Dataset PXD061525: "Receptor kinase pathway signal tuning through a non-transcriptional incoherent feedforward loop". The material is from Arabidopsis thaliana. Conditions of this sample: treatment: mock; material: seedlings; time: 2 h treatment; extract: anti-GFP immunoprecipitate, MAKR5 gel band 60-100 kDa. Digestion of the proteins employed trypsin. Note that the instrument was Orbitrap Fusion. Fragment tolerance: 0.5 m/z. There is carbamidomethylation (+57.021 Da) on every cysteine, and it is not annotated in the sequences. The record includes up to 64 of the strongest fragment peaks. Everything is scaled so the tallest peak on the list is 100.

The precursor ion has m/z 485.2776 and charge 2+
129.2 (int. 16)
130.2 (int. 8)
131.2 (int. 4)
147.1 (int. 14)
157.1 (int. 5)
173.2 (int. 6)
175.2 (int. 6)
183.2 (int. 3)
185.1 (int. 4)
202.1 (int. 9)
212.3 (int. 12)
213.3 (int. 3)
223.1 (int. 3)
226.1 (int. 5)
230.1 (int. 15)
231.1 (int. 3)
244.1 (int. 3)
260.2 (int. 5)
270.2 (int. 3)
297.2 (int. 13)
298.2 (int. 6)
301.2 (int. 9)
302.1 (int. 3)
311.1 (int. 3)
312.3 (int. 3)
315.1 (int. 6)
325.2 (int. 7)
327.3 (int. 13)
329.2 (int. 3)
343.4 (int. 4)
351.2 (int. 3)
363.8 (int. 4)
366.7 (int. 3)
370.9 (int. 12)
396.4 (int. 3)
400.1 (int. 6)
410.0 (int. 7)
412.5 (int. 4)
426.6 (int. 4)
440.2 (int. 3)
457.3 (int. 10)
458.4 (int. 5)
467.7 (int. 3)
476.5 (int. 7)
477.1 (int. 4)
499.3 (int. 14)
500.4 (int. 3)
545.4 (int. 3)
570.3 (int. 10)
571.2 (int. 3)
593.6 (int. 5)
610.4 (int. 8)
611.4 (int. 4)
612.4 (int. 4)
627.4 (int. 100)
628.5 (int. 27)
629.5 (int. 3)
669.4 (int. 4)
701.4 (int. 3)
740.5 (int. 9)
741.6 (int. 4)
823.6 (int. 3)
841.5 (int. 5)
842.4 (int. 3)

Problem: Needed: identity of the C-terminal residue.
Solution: Lysine [K].

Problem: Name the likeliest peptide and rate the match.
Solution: {"QTPSGRPVK": "99%"}

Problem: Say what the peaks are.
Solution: {"627.4": "b6", "628.5": "b6 iso1", "129.2": "y1-H2O", "230.1": "b2", "499.3": "y4", "147.1": "y1", "327.3": "b3", "212.3": "b2-H2O", "370.9": "y7 2+", "740.5": "y7", "202.1": "a2", "325.2": "y3-H2O", "841.5": "y8", "343.4": "y3", "741.6": "y7 iso1", "500.4": "y4 iso1"}

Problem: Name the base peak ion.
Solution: m/z 627.4 is identified as b6, representing the first 6 residues (QTPSGR), charge 1+.